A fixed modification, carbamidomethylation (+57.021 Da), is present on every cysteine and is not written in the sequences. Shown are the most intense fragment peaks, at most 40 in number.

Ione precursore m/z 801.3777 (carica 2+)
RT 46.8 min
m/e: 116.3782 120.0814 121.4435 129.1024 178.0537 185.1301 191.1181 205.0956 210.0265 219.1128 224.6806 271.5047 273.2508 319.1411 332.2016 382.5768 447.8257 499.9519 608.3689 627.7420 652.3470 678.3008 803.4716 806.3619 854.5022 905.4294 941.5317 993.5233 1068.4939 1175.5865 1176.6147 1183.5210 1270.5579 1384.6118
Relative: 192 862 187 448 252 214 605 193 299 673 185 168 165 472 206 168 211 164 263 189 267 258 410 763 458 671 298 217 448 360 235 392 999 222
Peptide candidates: {"AFLSDYVQTGESER": 0.99}
PTMs: none
Molecular formula: C69H104N18O26
Precursor error: +2.5 ppm
Intensity explained: 47%
Fragment ions: 120.0814: immonium F, 191.1181: a2, 219.1128: b2, 678.3008: y6, 806.3619: y7, 905.4294: y8, 1068.4939: y9, 1183.5210: y10, 1270.5579: y11

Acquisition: For digestion, trypsin was used. Mass spectrometer: Q Exactive. Fragmentation method: HCD.